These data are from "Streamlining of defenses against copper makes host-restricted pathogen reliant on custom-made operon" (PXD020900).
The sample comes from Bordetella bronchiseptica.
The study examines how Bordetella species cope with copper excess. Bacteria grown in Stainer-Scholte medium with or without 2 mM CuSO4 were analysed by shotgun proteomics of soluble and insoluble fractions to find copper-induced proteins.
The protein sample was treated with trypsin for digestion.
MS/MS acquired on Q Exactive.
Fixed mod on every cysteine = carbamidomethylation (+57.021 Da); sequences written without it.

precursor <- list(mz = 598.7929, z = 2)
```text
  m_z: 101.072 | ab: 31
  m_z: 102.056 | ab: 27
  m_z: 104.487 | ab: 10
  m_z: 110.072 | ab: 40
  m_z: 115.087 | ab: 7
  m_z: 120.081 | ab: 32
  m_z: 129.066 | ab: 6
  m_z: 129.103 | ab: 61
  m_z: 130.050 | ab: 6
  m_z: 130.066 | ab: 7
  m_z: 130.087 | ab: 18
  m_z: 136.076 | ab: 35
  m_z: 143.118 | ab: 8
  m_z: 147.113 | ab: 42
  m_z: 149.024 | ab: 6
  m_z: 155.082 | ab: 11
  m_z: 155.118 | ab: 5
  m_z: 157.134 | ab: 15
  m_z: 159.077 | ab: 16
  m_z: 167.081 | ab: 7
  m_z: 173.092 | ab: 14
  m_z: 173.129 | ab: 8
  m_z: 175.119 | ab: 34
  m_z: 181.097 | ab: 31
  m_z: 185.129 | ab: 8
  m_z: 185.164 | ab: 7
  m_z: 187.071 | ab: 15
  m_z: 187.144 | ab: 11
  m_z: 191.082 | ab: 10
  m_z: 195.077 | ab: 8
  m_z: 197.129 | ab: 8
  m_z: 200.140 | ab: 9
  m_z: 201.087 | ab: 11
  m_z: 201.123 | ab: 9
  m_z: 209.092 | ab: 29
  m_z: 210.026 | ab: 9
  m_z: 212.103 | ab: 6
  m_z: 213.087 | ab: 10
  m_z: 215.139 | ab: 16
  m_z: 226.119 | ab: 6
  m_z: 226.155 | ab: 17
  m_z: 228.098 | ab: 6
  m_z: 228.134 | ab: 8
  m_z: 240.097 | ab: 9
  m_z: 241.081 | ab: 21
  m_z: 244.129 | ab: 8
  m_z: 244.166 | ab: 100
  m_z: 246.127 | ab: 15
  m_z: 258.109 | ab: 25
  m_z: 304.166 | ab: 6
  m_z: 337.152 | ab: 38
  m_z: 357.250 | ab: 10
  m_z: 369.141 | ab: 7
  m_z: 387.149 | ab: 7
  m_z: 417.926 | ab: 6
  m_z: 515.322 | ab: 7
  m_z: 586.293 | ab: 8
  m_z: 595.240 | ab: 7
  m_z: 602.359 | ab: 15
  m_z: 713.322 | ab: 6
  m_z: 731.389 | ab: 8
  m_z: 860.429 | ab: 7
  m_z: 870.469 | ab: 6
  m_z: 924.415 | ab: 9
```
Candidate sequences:
1) [-17.0265]-QPQEESSALPK [99%]
Mods: cyclisation to pyroglutamate on the N-terminus | Molecular formula: C51H81N13O20 | Monoisotopic mass: 1195.5721 Da | Precursor error: -0.7 ppm | Bonds covered: 8 of 10 | Source protein: ATP-dependent clp protease ATP-binding (clpA, A0A0H3LL44) | Organism: Bordetella bronchiseptica | Stretches of unproven order: Q1-P2, S7-A8
Ion assignments:
imm Q: 101.07
imm E: 102.06
y1-H2O: 129.10
y1-NH3: 130.09
y1: 147.11
a2: 181.10
b2-H2O: 191.08
b2: 209.09
y2-H2O: 226.16
y2: 244.17
b3: 337.15
y3: 357.25
internal QEE-H2O: 369.14
internal QEE: 387.15
y5: 515.32
b5: 595.24
y6: 602.36
y7: 731.39
y8: 860.43